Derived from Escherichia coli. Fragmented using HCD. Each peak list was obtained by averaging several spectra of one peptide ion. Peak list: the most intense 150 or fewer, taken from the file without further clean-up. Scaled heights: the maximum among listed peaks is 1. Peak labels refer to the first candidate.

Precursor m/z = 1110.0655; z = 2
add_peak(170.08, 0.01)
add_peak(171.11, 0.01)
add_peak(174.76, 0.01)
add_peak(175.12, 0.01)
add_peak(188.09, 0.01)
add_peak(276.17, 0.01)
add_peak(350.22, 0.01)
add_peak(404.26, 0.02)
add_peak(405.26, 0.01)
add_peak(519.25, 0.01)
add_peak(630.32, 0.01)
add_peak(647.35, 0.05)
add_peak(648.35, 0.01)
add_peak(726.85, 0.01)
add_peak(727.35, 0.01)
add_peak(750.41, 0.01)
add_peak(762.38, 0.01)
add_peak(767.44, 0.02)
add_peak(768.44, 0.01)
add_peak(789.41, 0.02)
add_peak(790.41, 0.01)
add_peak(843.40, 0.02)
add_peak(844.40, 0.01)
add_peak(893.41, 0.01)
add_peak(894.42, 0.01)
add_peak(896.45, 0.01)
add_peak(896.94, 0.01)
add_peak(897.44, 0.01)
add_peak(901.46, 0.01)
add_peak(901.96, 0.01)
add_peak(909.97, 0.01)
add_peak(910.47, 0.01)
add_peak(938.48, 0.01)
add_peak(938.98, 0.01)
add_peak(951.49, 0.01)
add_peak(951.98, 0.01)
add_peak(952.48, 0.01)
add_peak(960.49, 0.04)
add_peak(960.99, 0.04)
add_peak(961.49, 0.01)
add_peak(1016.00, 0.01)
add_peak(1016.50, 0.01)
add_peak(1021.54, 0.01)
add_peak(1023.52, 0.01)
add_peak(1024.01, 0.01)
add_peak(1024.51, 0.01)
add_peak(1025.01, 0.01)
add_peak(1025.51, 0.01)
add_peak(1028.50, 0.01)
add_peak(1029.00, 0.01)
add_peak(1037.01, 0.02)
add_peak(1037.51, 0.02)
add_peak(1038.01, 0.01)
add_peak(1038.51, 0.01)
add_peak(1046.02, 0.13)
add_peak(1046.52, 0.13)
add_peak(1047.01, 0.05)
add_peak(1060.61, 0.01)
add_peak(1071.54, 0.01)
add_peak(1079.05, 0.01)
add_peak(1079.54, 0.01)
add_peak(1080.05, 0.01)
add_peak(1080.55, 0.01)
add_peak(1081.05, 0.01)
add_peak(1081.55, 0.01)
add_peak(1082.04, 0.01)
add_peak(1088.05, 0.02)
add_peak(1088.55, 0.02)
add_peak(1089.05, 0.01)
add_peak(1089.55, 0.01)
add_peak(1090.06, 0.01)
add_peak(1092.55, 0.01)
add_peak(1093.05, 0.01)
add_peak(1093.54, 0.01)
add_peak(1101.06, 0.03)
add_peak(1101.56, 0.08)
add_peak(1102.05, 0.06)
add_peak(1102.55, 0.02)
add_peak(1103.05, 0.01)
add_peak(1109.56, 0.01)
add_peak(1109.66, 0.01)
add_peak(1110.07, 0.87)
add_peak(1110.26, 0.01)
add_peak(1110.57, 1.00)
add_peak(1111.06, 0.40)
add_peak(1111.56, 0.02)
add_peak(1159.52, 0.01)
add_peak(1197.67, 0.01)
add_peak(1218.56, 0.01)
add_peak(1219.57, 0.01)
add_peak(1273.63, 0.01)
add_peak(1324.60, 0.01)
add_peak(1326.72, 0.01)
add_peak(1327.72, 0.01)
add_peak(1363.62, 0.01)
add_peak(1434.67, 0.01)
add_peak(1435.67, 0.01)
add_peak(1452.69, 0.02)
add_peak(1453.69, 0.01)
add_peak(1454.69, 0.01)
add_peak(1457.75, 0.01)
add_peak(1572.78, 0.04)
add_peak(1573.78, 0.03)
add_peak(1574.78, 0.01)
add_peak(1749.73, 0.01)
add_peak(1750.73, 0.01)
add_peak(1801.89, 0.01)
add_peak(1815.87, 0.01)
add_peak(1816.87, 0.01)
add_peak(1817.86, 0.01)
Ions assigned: {"404.26": "y3", "647.35": "y5", "762.38": "y6", "893.41": "y7", "1159.52": "y9", "1452.69": "y12", "726.85": "y12++", "909.97": "y15++", "960.49": "y16++", "171.11": "b2", "767.44": "b7", "1060.61": "b10", "1197.67": "b11", "1326.72": "b12", "1457.75": "b13", "1572.78": "b14", "1815.87": "b16", "1037.01": "b18++", "630.32": "y5-NH3", "1434.67": "y12-H2O", "1435.67": "y12-NH3", "1801.89": "y15-NH3", "901.46": "y15-NH3++", "951.49": "y16-H2O++", "951.98": "y16-NH3++", "1016.00": "y17-H2O++", "750.41": "b7-NH3", "1028.50": "b18-NH3++", "1101.06": "precursor-H2O++", "1101.56": "precursor-NH3++", "1110.07": "precursor++", "405.26": "y3 13C", "648.35": "y5 13C", "727.35": "y12++ 13C", "768.44": "b7 13C", "894.42": "y7 13C", "901.96": "y15-NH3++ 13C", "910.47": "y15++ 13C", "952.48": "y16-NH3++ 13C", "960.99": "y16++ 13C", "961.49": "y16++ 13C2", "1016.50": "y17-H2O++ 13C", "1029.00": "b18-NH3++ 13C", "1037.51": "b18++ 13C", "1038.01": "b18++ 13C2", "1038.51": "b18++ 13C3", "1102.05": "precursor-NH3++ 13C", "1102.55": "precursor-NH3++ 13C2", "1103.05": "precursor-NH3++ 13C3", "1110.57": "precursor++ 13C", "1111.06": "precursor++ 13C2", "1111.56": "precursor++ 13C3", "1327.72": "b12 13C", "1453.69": "y12 13C", "1454.69": "y12 13C2", "1573.78": "b14 13C", "1574.78": "b14 13C2", "1816.87": "b16 13C", "1817.86": "b16 13C2"}
Best hit: GLETPLRPPVHEMDNETRK 99%
Formula: C94H155N29O31S | Calculated monoisotopic mass: 2218.1165 Da | Share of listed intensity explained: 83% | Bond coverage: 11 of 18 | Species: Escherichia coli